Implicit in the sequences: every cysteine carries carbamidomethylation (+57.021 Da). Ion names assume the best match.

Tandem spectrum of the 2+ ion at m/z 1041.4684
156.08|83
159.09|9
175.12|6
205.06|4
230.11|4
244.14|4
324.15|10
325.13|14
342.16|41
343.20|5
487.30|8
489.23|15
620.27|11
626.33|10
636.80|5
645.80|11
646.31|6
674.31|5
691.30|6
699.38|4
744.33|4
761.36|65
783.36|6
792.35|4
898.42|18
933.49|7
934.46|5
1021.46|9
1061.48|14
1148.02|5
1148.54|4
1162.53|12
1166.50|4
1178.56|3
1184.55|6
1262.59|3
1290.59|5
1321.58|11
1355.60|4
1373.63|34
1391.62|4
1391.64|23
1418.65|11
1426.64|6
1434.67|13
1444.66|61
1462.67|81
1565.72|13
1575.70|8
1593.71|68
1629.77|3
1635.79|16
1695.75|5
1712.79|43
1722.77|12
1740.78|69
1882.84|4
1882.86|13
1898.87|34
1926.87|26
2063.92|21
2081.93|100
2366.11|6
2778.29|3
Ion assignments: 156.08 (y1), 342.16 (y2), 489.23 (y3), 620.27 (y4), 691.30 (y5), 792.35 (y6), 1021.46 (y8), 1321.58 (y10), 244.14 (b2), 761.36 (b7), 898.42 (b8), 1061.48 (b9), 1162.53 (b10), 1290.59 (b11), 645.80 (b11++), 1391.64 (b12), 1462.67 (b13), 1593.71 (b14), 1740.78 (b15), 1926.87 (b16), 324.15 (y2-H2O), 1166.50 (y9-H2O), 744.33 (b7-NH3), 636.80 (b11-H2O++), 1373.63 (b12-H2O), 1444.66 (b13-H2O), 1575.70 (b14-H2O), 1722.77 (b15-H2O), 1262.59 (a11), 1434.67 (a13), 1565.72 (a14), 1712.79 (a15), 1898.87 (a16), 2081.93 (precursor), 230.11 (internal TQ), 159.09 (imm(W))
Interpretation: RSPSFADHYTQTAMFWH
Posterior probability: 99%
Cleavages seen: 11 of 16; Observed mass: 2080.922 Da; Cleavage: one end was not made by the enzyme; Residues the ladder does not order: R1-S2, P3-D7

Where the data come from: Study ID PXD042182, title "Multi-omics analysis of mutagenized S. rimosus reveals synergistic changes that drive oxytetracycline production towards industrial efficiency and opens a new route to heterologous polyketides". Organism: Streptomyces rimosus subsp. rimosus. The sample: material: cells. Digestion: trypsin. Acquired on Q Exactive HF. Fragment peaks have been charge-reduced to 1+ wherever their charge could be determined.